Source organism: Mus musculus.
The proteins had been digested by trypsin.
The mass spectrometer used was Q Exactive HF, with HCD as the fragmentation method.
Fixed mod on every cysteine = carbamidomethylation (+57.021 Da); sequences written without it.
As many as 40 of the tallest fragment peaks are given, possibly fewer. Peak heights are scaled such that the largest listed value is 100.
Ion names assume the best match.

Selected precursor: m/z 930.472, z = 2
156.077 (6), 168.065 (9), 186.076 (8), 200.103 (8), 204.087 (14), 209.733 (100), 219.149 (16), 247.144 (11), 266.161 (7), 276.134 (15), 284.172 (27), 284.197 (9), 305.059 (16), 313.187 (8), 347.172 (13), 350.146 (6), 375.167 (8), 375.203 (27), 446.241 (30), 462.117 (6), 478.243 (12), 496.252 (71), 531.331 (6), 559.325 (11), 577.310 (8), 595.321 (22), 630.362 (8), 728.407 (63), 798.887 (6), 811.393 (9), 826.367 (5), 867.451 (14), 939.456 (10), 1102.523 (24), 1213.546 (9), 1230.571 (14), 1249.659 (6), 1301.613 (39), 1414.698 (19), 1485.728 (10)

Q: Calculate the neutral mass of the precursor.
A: The calculation (m/z − 1.00728) × 2 returns 1858.929 Da.

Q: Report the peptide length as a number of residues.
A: Number of residues: 16.

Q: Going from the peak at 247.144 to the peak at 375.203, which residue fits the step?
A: Observed difference: 128.059. Matching residue: glutamine (Q). Residue mass: 128.059.

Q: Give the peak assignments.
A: y2 at 284.17; y4 at 496.25; y5 at 595.32; y7 at 811.39; y8 at 939.46; y9 at 1102.52; y10 at 1230.57; y11 at 1301.61; y12 at 1414.70; y13 at 1485.73; b2 at 247.14; b3 at 375.20; b4 at 446.24; b5 at 559.33; b6 at 630.36; y2-H2O at 266.16; y4-H2O at 478.24; y5-H2O at 577.31; y10-NH3 at 1213.55; y14-NH3^2 at 798.89; a2 at 219.15; a5 at 531.33; int. QA at 200.10; int. FQ at 276.13; int. QAL at 313.19; int. FQA at 347.17; int. PDH at 350.15

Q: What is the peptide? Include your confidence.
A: {"VFQALAQYQTDVPDHK": 0.99}